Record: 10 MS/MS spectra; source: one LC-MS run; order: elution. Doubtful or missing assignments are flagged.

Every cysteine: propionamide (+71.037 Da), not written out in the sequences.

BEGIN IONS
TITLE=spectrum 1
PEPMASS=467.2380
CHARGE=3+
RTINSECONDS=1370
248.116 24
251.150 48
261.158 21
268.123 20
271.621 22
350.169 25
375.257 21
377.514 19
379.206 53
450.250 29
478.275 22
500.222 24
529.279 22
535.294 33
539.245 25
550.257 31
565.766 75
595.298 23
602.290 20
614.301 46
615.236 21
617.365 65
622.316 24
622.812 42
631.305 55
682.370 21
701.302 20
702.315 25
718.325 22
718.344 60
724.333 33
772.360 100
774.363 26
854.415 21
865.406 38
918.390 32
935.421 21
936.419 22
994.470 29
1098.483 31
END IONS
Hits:
1. GVLHQFSGTET[-18.0106]NK, probability 35%
2. GVLHQFSGT[-18.0106]ETNK, probability 35%
3. GVLHQFSGTE[-18.0106]TNK, probability 15%
Protein's organism: Homo sapiens; Measured neutral mass: 1398.692 Da
Explained peaks (best match): [(565.766, "y(10)(2+)"), (718.344, "y(7)"), (631.305, "y(6)"), (865.406, "y(8)"), (535.294, "b(5)"), (622.316, "y(11)(2+)"), (478.275, "internal-VLHQ"), (261.158, "y(2)"), (682.370, "b(6)"), (701.302, "y(7)-17"), (377.514, "y(10)(3+)")]

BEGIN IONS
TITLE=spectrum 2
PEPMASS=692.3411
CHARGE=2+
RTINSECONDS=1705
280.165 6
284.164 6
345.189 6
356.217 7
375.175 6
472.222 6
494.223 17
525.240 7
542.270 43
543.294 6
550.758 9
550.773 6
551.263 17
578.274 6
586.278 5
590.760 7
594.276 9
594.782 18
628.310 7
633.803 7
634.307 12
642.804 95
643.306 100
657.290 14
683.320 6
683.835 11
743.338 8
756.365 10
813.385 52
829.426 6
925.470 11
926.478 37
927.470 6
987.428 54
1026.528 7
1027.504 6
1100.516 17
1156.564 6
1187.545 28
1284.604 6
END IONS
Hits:
1. VPSLCGVDHTER, probability 99%
Bonds covered: 8 of 11; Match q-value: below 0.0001; Protein's organism: Homo sapiens; Measured neutral mass: 1382.668 Da; Peptide ends: one end was not made by the enzyme; Residues the ladder does not order: H9-R12
Explained peaks: [(643.306, "y(11)(2+) 13C"), (642.804, "y(11)(2+)"), (987.428, "y(8)"), (813.385, "y(7)"), (542.270, "y(4)"), (1187.545, "y(10)"), (1100.516, "y(9)"), (494.223, "y(8)(2+)"), (657.290, "y(5)"), (683.835, "parent-17(2+)"), (756.365, "y(6)"), (550.758, "y(9)(2+)"), (594.276, "y(10)(2+)"), (628.310, "b(6)"), (525.240, "y(4)-17"), (633.803, "y(11)-18(2+)"), (472.222, "internal-PSLC"), (284.164, "b(3)"), (1284.604, "y(11)")]

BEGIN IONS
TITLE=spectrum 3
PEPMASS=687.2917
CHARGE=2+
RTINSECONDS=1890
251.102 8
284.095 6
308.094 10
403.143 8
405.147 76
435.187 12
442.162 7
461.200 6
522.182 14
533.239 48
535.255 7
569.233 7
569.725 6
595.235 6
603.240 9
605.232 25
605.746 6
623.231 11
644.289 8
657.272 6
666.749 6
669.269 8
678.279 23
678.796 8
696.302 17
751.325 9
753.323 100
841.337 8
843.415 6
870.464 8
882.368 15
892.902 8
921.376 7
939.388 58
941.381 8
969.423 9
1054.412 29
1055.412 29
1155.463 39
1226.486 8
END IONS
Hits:
1. FATDGEGYKPCD, probability 99%
Bonds covered: 10 of 11; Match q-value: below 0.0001; Protein's organism: Homo sapiens; Measured neutral mass: 1372.569 Da; Peptide ends: one end was not made by the enzyme; Residues the ladder does not order: C11-D12
Explained peaks: [(753.323, "y(6)"), (405.147, "y(3)"), (939.388, "y(8)"), (533.239, "y(4)"), (1155.463, "y(10)"), (1055.412, "y(9) 13C"), (1054.412, "y(9)"), (678.279, "b(7)"), (696.302, "y(5)"), (882.368, "y(7)"), (435.187, "b(4)"), (308.094, "y(2)"), (603.240, "b(6)-18"), (969.423, "b(9)"), (841.337, "b(8)"), (1226.486, "y(11)"), (403.143, "internal-TDGE"), (569.233, "y(10)-18(2+)"), (921.376, "y(8)-18"), (569.725, "y(10)-17(2+)")]

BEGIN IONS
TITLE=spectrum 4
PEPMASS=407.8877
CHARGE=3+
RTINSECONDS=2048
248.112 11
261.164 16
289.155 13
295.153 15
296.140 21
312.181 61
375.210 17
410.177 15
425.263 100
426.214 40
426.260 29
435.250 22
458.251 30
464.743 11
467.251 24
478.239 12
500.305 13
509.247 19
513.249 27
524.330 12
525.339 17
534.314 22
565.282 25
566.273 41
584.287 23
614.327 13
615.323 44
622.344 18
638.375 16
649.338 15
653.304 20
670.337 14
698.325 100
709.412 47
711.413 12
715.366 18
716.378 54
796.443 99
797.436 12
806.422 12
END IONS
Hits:
1. [+27.9949]-FLHSQGLVHR, probability 85%
Bonds covered: 5 of 9; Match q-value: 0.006; Protein's organism: Homo sapiens; Measured neutral mass: 1220.641 Da; Residues the ladder does not order: F1-L2, Q5-G6, L7-V8, H9-R10
Explained peaks: [(698.325, "b(6)"), (796.443, "y(7)"), (312.181, "y(2)"), (709.412, "y(6)"), (426.214, "b(3)"), (458.251, "y(8)-18(2+)"), (513.249, "b(4)"), (467.251, "y(8)(2+)"), (410.177, "internal-HSQG"), (295.153, "y(2)-17"), (289.155, "b(2)"), (524.330, "y(4)")]

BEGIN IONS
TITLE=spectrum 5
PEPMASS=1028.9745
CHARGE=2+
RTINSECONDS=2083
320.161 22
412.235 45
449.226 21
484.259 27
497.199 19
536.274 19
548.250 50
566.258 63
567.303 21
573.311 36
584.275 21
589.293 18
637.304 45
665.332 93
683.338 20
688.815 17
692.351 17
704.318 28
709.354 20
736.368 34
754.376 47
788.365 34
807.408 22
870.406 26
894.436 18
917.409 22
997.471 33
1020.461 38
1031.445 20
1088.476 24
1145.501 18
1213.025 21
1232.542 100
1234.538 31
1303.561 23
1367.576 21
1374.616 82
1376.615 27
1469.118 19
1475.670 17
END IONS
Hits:
1. AFTYTVAASGGGGVN[+0.9840]M[+15.9949]GSHQK, probability 60%
2. AFTYTVAASGGGGVNM[+15.9949]GSHQ[+0.9840]K, probability 25%
Protein's organism: Homo sapiens; Measured neutral mass: 2055.934 Da
Explained peaks (best match): [(1232.542, "y(13)"), (665.332, "b(6)-18"), (1374.616, "y(15)"), (566.258, "b(5)-18"), (754.376, "b(7)"), (412.235, "y(3)"), (1020.461, "parent-17(2+)"), (736.368, "b(7)-18"), (1088.476, "y(11)"), (1303.561, "y(14)"), (320.161, "b(3)"), (917.409, "y(8)"), (807.408, "b(8)-18"), (584.275, "b(5)"), (1031.445, "y(10)"), (683.338, "b(6)"), (1145.501, "y(12)"), (894.436, "b(9)-18")]

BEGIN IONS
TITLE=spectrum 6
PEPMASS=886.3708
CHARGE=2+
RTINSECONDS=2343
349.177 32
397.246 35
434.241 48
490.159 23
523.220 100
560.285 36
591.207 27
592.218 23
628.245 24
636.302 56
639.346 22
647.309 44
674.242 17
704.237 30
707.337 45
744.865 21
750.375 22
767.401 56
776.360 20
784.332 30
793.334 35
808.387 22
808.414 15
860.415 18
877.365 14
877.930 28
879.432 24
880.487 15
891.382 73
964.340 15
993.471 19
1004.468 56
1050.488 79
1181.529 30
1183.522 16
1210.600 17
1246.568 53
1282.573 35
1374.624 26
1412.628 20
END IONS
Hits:
1. DACETMGNATAICSDK, probability 99%
Bonds covered: 11 of 15; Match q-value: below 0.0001; Measured neutral mass: 1770.727 Da; Peptide ends: one end was not made by the enzyme; Residues the ladder does not order: D1-A2, C3-E4, S14-K16
Explained peaks: [(523.220, "y(4)"), (1050.488, "y(10)"), (636.302, "y(5)"), (707.337, "y(6)"), (793.334, "y(14)(2+)"), (1282.573, "y(12)"), (349.177, "y(3)"), (784.332, "y(14)-18(2+)"), (704.237, "b(6)-18"), (1181.529, "y(11)"), (591.207, "b(5)"), (879.432, "y(8)"), (490.159, "b(4)"), (808.387, "y(7)"), (993.471, "y(9)"), (964.340, "b(9)"), (877.365, "parent-18(2+)")]

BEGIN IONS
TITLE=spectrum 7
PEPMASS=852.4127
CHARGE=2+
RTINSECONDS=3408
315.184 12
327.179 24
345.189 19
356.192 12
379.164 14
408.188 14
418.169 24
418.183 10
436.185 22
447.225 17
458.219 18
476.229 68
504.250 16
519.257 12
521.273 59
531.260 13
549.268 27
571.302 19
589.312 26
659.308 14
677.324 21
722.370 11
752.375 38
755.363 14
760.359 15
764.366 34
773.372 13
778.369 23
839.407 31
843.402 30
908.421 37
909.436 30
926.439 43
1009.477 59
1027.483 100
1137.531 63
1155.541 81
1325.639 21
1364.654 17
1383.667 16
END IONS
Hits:
1. SAYGGLQTSSYLMST[-18.0106]R, probability 50%
2. SAYGGLQTSSYLMS[-18.0106]TR, probability 35%
Protein's organism: Homo sapiens; Measured neutral mass: 1702.811 Da
Explained peaks (best match): [(1027.483, "y(9)"), (1155.541, "y(10)"), (476.229, "y(4)"), (1137.531, "y(10)-18"), (1009.477, "y(9)-18"), (521.273, "a(6)"), (926.439, "y(8)"), (752.375, "y(6)"), (908.421, "y(8)-18"), (764.366, "y(14)-18(2+)"), (839.407, "y(7)"), (843.402, "parent-18(2+)"), (549.268, "b(6)"), (589.312, "y(5)"), (327.179, "y(3)-18"), (418.169, "b(5)-18"), (778.369, "b(8)"), (436.185, "b(5)"), (1325.639, "y(12)"), (677.324, "b(7)"), (571.302, "y(5)-18"), (345.189, "y(3)"), (458.219, "y(4)-18"), (1364.654, "y(13)-18"), (760.359, "b(8)-18"), (379.164, "b(4)"), (659.308, "b(7)-18"), (408.188, "a(5)"), (531.260, "b(6)-18"), (773.372, "y(14)(2+)"), (356.192, "internal-GGLQ")]

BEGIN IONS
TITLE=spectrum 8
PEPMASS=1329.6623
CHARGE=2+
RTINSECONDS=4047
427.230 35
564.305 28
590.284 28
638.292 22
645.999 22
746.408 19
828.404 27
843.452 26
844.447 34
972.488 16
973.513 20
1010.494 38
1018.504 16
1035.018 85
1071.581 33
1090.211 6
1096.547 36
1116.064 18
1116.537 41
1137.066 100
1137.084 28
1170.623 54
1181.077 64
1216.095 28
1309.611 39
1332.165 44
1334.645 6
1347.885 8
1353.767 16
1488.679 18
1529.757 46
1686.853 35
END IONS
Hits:
1. VQAQYPGVCIN[+0.9840]NEVVEPSAEQIAK, probability 50%
2. VQAQYPGVCINN[+0.9840]EVVEPSAEQIAK, probability 35%
Protein's organism: Homo sapiens; Measured neutral mass: 2657.310 Da
Explained peaks (best match): [(1035.018, "y(19)(2+)"), (1170.623, "y(11)"), (1116.537, "y(20)(2+)"), (427.230, "b(4)"), (1071.581, "y(10)"), (590.284, "b(5)"), (1216.095, "y(22)(2+)"), (843.452, "b(8)"), (746.408, "y(7)"), (1488.679, "b(13)"), (972.488, "y(9)")]

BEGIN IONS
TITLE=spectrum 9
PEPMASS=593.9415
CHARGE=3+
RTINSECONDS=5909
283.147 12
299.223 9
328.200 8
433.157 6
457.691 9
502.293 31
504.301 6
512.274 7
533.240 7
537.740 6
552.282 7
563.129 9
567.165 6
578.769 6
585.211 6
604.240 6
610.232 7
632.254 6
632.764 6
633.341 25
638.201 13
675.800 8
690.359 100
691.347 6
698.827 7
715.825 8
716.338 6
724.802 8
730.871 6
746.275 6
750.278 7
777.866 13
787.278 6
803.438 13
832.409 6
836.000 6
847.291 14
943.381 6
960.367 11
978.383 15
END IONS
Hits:
1. EPAAEIEALLGMDLVR + an iron(III) ion in place of three protons (+52.911 Da) (site open), probability 40%
Measured neutral mass: 1778.803 Da
Explained peaks: [(690.359, "y(6)"), (502.293, "y(4)"), (633.341, "y(5)"), (803.438, "y(7)")]

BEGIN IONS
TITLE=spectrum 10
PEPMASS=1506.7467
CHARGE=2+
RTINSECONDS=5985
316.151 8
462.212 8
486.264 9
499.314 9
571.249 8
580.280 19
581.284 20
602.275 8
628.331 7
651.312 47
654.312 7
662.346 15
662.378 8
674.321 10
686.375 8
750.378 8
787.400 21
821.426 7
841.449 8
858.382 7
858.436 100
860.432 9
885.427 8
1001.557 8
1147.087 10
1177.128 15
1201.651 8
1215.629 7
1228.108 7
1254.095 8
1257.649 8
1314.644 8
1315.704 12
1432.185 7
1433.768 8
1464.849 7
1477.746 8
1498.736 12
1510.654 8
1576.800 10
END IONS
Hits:
1. VSMELGGLAPFIVFDSANVDQAVAGAM[+15.9949]ASK as its M+1 isotope, probability 45%
2. VSMELGGLAPFIVFDSAN[+0.9840]VDQAVAGAM[+15.9949]ASK, probability 30%
3. VSMELGGLAPFIVFDSANVDQ[+0.9840]AVAGAM[+15.9949]ASK, probability 10%
Protein's organism: Homo sapiens; Measured neutral mass: 3011.479 Da (M+1 peak)
Explained peaks (best match): [(858.436, "b(9)"), (651.312, "y(7)"), (787.400, "b(8)"), (581.284, "y(6) 13C"), (580.280, "y(6)"), (1576.800, "b(15)"), (674.321, "b(7)"), (750.378, "y(8)"), (1215.629, "b(12)"), (821.426, "y(9)")]

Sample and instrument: The analysed material came from Homo sapiens. Sample conditions: material: cerebral cortex; clinical group: chronic traumatic encephalopathy; extract: sarkosyl-insoluble fraction. The digest was prepared with trypsin. Source instrument: timsTOF Pro.